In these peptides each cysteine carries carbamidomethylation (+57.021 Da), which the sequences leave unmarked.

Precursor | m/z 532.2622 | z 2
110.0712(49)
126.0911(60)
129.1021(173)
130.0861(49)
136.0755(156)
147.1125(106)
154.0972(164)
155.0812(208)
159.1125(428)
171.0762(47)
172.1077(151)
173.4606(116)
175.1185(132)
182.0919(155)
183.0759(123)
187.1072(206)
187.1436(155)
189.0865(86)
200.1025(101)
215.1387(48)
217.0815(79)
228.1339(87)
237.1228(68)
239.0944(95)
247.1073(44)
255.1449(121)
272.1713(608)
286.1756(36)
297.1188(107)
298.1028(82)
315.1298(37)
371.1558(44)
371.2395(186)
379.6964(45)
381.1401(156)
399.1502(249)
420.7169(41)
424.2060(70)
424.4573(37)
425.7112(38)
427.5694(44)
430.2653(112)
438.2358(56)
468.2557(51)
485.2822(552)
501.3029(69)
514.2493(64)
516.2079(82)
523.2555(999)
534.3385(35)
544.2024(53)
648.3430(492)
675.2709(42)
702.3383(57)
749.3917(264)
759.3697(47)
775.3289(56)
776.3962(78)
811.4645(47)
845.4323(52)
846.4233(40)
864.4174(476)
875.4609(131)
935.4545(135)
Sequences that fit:
* QADTYNVPR (0.99)
Mods: none
Theoretical neutral mass: 1062.5094 Da
Precursor mass error: +0.4 ppm
Bond coverage: 8 of 8
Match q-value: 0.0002
Neutral mass: 1062.510 Da
Stretches of unproven order: none
Interpreted peaks:
* 136.0755 = imm(Y)
* 172.1077 = a2
* 175.1185 = y1
* 182.0919 = b2-H2O
* 183.0759 = b2-NH3
* 189.0865 = internal-DT-CO
* 200.1025 = b2
* 217.0815 = internal-DT
* 255.1449 = y2-NH3
* 272.1713 = y2
* 297.1188 = b3-H2O
* 298.1028 = b3-NH3
* 315.1298 = b3
* 371.2395 = y3
* 399.1502 = b4-NH3
* 468.2557 = y4-NH3
* 485.2822 = y4
* 523.2555 = precursor-H2O++
* 648.3430 = y5
* 675.2709 = b6-H2O
* 749.3917 = y6
* 775.3289 = b7-NH3
* 864.4174 = y7
* 935.4545 = y8
Probable co-eluting peptide: SVVQM(+15.99)APSVK, 2+, precursor 531.29. Ions: y1 147.1125, b2 187.1072, b3 286.1756, y4 430.2653, y5 501.3029, y7 776.3962, y8 875.4609

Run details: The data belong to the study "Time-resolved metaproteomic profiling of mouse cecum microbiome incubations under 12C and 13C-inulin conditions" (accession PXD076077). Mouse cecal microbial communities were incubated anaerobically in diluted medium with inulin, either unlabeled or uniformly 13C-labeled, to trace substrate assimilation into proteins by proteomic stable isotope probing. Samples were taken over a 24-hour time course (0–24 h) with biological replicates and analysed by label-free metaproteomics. The peptides result from digestion with trypsin. Spectra were acquired by HCD fragmentation; the instrument was Orbitrap Fusion.